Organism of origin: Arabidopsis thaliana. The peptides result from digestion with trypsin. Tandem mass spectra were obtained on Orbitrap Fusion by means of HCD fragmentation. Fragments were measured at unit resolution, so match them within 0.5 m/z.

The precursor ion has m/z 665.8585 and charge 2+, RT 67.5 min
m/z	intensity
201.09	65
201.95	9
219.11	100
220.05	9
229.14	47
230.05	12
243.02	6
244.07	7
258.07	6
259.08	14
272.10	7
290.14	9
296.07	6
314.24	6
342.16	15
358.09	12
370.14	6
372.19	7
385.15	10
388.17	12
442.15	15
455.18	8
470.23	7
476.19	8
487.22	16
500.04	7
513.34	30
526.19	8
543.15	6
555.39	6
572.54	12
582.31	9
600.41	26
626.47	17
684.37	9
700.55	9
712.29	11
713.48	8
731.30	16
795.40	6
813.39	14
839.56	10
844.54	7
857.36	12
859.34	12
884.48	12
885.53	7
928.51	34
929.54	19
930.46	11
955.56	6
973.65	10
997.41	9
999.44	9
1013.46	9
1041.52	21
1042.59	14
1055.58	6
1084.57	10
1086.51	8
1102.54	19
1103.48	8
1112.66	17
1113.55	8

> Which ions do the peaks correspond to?
201.09 [a2] | 219.11 [y2] | 229.14 [b2] | 272.10 [y3-H2O] | 290.14 [y3] | 358.09 [b3] | 487.22 [b4] | 582.31 [b5-H2O] | 600.41 [b5 or b11(2+)] | 731.30 [y7] | 844.54 [y8] | 857.36 [b7] | 928.51 [b8] | 929.54 [b8 iso1] | 955.56 [y9-H2O] | 973.65 [y9] | 1041.52 [b9] | 1042.59 [b9 iso1] | 1084.57 [y10-H2O or a10] | 1102.54 [y10] | 1103.48 [y10 iso1] | 1112.66 [b10] | 1113.55 [b10 iso1]

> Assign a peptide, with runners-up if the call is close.
VEEELKEALASL 99%